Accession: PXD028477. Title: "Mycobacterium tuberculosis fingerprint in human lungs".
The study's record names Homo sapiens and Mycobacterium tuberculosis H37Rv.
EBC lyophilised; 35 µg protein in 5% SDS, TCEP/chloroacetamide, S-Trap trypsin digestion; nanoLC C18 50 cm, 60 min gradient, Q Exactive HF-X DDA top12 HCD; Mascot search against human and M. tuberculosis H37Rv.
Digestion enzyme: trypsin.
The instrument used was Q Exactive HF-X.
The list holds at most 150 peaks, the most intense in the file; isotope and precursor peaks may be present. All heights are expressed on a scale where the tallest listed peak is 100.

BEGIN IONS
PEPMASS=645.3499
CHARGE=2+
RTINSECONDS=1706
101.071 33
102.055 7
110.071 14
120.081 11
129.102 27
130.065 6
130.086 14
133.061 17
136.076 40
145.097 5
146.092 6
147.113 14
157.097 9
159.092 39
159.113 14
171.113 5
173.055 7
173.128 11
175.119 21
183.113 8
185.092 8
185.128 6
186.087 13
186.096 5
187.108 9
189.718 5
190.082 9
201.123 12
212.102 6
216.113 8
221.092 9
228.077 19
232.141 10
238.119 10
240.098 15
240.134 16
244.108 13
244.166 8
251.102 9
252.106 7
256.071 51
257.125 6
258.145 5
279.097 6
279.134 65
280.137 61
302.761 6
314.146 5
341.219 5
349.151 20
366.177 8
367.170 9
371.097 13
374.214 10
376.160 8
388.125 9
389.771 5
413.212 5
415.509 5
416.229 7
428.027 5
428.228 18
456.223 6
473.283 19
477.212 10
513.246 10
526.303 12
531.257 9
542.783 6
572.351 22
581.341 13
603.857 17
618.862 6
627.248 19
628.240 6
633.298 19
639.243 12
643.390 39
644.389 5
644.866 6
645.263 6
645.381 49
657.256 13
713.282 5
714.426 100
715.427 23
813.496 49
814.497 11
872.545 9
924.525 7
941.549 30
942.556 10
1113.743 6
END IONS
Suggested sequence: YGQQVAAVVQAR (very strong)
Chemical formula: C56H92N18O17 | Share of listed intensity explained: 34% | Bonds covered: 9 of 11 | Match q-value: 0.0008 | Neutral mass: 1288.685 Da | Order taken from the database: Y1-G2, Q10-A11
Identified fragments: y1 175.119, y3 374.214, y4 473.283, y5 572.351, y6 643.390, y7 714.426, y8 813.496, y9 941.549, b2 221.092, b3 349.151, b4 477.212, y9-NH3 924.525, internal-GQQ 314.146, internal-VAAV 341.219, internal-GQQV 413.212, Q immonium 101.071, Y immonium 136.076, y6+i 644.389, y7+i 715.427, y8+i 814.497, y9+i 942.556